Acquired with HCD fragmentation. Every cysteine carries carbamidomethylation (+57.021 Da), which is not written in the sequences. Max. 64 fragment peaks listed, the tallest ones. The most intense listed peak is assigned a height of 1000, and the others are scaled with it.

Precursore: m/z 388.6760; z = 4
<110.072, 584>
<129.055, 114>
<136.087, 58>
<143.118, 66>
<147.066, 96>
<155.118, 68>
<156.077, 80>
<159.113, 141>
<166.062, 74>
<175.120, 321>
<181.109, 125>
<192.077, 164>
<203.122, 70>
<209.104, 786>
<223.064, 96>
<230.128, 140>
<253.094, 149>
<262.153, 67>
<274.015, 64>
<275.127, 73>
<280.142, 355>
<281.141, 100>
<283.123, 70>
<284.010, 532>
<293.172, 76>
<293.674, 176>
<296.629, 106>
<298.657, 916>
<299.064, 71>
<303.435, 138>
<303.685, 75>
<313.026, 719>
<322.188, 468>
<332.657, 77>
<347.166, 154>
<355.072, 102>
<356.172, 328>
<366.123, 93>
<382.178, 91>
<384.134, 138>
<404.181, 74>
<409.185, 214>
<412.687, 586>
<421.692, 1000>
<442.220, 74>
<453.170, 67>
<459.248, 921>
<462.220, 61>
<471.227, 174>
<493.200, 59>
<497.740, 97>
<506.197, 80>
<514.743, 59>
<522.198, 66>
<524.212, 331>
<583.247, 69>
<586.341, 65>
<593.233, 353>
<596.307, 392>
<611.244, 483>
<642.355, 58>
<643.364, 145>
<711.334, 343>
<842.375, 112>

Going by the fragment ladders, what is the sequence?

The precursor is at m/z 388.6760, its charge is 4+, and its neutral mass is 1550.675 Da.

y ions in order from the C-terminus, measured from water plus a proton (19.018):
y1 175.120: +156.102 = R
y2 322.188: +147.068 = F
y3 459.248: +137.060 = H
y4 596.307: +137.059 = H
y5 711.334: +115.027 = D
y6 842.375: +131.041 = M
Interval from the last y ion to the full peptide (MH+): 709.31 = an unassigned stretch

Starting from a proton (1.007), the b series reads from the N-terminus:
b2 209.104: +208.097 = a gap that could be A + H
b3 280.142: +71.038 = A
b4 409.185: +129.043 = E
b5 524.212: +115.027 = D
b6 611.244: +87.032 = S

From b 611.244, y 842.375 and the neutral mass: 99.07 = V

From these steps alone: <gap 208.097>AEDSVMDHHFR.

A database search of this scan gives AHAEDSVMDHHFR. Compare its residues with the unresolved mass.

208.097 Da is AH, whose residues add up to 208.096.
The whole peptide comes to 1550.668 Da, against 1550.675 measured.

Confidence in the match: firm, 99%
Fragment matches:
imm H: 110.072
y1: 175.120
a2: 181.109
b2: 209.104
y3++: 230.128
DH internal: 253.094
HH internal: 275.127
b3: 280.142
y4++: 298.657
y2: 322.188
y5-H2O++: 347.166
y5++: 356.172
MDH internal: 384.134
b4: 409.185
y6-H2O++: 412.687
y6++: 421.692
y3-NH3: 442.220
y3: 459.248
y7-H2O++: 462.220
y7++: 471.227
b5-H2O: 506.197
y8++: 514.743
b5: 524.212
a6: 583.247
b6-H2O: 593.233
y4: 596.307
b6: 611.244
y5: 711.334
y6: 842.375